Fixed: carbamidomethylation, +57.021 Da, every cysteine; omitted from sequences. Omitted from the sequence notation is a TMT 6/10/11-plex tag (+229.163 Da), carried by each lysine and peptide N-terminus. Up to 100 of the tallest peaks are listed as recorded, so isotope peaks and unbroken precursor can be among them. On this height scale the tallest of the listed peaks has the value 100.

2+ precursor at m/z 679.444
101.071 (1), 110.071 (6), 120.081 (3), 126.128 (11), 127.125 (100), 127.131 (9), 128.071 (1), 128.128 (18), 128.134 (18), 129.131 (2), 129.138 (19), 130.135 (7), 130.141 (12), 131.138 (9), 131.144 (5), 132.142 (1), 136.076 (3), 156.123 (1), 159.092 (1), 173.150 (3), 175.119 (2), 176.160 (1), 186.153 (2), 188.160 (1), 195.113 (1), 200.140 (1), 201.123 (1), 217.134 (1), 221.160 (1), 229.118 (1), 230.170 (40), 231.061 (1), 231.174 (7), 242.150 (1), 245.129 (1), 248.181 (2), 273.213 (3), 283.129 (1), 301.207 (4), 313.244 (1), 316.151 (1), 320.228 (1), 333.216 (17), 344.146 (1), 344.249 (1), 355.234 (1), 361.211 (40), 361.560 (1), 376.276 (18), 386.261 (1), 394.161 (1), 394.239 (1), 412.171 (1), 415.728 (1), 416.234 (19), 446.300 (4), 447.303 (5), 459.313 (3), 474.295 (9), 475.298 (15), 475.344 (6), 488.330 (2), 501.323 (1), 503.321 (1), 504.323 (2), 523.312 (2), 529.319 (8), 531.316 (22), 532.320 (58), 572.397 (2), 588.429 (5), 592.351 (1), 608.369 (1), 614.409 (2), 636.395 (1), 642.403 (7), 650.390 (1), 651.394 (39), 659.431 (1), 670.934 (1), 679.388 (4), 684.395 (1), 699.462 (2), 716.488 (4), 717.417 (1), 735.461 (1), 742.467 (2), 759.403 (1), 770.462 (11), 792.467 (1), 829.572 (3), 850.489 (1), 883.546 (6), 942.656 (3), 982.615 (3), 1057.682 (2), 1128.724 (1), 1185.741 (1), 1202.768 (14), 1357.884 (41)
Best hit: ADLLQLVK
Confidence: 99%
Other possibilities: none close
PTMs: only the fixed ones
Elemental formula: C57[13C]8H114N12[15N]2O16
Monoisotopic mass: 1356.8746 Da
Backbone bonds with an ion: 7 of 7
From protein: BPI fold-containing family B member 1 (BPIFB1, Q8TDL5)
Location: 213-220
Protein's organism: Homo sapiens
Termini: one end was not made by the enzyme
Assigned peaks: 376.276: y1 +K; 475.344: y2 +V; 588.429: y3 +L; 716.488: y4 +Q; 829.572: y5 +L; 942.656: y6 +L; 1057.682: y7 +D; 301.207: b1 +A; 416.234: b2 +D; 529.319: b3 +L; 642.403: b4 +L; 770.462: b5 +Q; 883.546: b6 +L; 982.615: b7 +V; 699.462: y4-NH3; 273.213: a1; 501.323: a3; 614.409: a4; 742.467: a5; 670.934: prec-NH3 2+; 1357.884: prec; 355.234: LLQ internal; 101.071: imm Q; 230.170: whole tag; 126.128: tag reporter; 127.125: tag reporter; 127.131: tag reporter; 128.128: tag reporter; 128.134: tag reporter; 129.131: tag reporter; 129.138: tag reporter; 130.135: tag reporter; 130.141: tag reporter; 131.138: tag reporter; 131.144: tag reporter; 132.142: tag reporter iso1; 231.174: whole tag iso1

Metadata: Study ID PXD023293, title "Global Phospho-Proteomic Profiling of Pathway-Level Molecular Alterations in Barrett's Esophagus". The sample under study is from Homo sapiens. Recorded for this sample: material: esophageal biopsy; multiplexed: Barrett's esophagus, paired adjacent normal and non-Barrett's control biopsies. Proteolytic enzyme: trypsin. Mass spectrometer used: Q Exactive HF-X. Multiply charged fragments may be listed at their singly charged m/z, since the data were charge-deconvoluted.